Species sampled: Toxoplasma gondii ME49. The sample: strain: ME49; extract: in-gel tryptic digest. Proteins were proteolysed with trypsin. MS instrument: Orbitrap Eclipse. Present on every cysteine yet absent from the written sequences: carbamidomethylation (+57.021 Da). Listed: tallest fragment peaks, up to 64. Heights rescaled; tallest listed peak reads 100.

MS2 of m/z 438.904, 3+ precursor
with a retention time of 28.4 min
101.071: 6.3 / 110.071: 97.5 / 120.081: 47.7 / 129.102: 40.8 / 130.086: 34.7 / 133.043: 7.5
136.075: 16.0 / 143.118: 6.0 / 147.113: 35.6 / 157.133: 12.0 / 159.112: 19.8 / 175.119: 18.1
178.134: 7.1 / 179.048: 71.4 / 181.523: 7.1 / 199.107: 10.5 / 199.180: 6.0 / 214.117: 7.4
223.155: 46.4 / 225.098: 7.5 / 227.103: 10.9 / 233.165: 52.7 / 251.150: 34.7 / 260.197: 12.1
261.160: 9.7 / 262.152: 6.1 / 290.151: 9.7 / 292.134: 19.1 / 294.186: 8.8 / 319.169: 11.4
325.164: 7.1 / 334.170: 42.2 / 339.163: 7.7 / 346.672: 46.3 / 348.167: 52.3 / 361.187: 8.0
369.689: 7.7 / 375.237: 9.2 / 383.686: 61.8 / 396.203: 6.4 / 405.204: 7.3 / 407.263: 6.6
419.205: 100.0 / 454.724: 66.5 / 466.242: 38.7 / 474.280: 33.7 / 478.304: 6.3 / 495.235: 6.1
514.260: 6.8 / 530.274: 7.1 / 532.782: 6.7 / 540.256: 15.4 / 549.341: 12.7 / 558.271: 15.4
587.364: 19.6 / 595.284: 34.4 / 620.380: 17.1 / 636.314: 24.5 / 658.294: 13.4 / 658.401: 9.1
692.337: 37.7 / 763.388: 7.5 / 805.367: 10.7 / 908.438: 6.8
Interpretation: HIYGSHAAAFLK, probability 0.99
Cleavages seen: 8 of 11; Observed mass: 1313.690 Da; Order not fixed by the main ion series: H1-I2, Y3-S5
Annotated peaks: 110.071 -> imm(H) | 120.081 -> imm(F) | 129.102 -> y(1)-H2O | 130.086 -> y(1)-NH3 | 136.075 -> imm(Y) | 147.113 -> y(1) | 214.117 -> internal-AAA | 223.155 -> a(2) | 225.098 -> internal-SH | 233.165 -> internal-FL-CO | 251.150 -> b(2) | 260.197 -> y(2) | 261.160 -> internal-FL | 290.151 -> internal-AAF | 339.163 -> b(6)-H2O++ | 348.167 -> b(6)++ | 361.187 -> internal-AAAF | 383.686 -> b(7)++ | 396.203 -> b(3)-H2O | 407.263 -> y(3) | 419.205 -> b(8)++ | 454.724 -> b(9)++ | 478.304 -> y(4) | 530.274 -> a(5) | 532.782 -> y(10)++ | 540.256 -> b(5)-H2O | 549.341 -> y(5) | 558.271 -> b(5) | 620.380 -> y(6) | 908.438 -> b(9)